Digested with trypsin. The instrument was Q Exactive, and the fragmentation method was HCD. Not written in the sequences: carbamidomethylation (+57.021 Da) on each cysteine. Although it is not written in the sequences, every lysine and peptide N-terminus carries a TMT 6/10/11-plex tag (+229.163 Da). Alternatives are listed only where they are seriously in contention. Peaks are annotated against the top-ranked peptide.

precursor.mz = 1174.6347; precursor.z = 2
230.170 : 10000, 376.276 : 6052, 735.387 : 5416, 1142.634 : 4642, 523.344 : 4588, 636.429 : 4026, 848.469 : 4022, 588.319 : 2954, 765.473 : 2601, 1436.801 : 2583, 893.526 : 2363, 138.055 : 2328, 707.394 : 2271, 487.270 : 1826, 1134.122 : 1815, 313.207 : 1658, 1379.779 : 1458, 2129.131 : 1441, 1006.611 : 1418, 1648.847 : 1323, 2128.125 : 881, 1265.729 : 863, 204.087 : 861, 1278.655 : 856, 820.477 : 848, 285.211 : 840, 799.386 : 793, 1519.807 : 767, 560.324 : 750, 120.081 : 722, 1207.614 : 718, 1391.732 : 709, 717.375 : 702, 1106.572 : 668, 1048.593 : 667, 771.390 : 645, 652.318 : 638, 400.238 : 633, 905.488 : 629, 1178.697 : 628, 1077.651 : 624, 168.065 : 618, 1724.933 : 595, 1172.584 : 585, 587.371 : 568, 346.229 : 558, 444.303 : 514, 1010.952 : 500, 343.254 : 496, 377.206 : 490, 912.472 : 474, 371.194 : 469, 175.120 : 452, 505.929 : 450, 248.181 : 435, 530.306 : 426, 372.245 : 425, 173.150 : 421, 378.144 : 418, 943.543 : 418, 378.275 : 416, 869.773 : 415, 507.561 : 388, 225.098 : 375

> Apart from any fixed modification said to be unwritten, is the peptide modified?
Yes. On the peptide: oxidation on M1.

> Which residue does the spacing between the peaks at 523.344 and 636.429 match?
The distance between the peaks is 113.085, which fits the residue mass of leucine or isoleucine (L/I), 113.084.

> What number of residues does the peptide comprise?
Length: 17 residues.

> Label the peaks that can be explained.
y1 +K = 376.276, y2 +F = 523.344, y3 +L = 636.429, y4 +E = 765.473, y5 +Q = 893.526, y6 +I = 1006.611, y7 +A = 1077.651, y8 +T = 1178.697, y9 +S = 1265.729, y10 +N = 1379.779, y11 +G = 1436.801, b1 +M[Oxidation] = 377.206, b4 +SST = 652.318, b5 +F = 799.386, b6 +I = 912.472, b2-CH4SO = 400.238, b3-CH4SO = 487.270, b4-CH4SO = 588.319, b5-CH4SO = 735.387, b6-CH4SO = 848.469, b7-CH4SO = 905.488, b9-CH4SO = 1106.572, b10-CH4SO = 1207.614, b11-CH4SO = 1278.655, b12-CH4SO = 1391.732, b14-CH4SO = 1648.847, a5 = 771.390, precursor-CH4SO^2+ = 1142.634, int(IQE) = 371.194, imm. F = 120.081, whole tag = 230.170

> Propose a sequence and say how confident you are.
M[Oxidation]SSTFIGNSTAIQELFK (99%)

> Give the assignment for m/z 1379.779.
m/z 1379.779 is y10: the last 10 residues (NSTAIQELFK), charge 1+.

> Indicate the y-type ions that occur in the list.
y1, y2, y3, y4, y5, y6, y7, y8, y9, y10 and y11.

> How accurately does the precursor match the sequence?
Theory gives m/z 1174.6322; the error is then +2.1 ppm.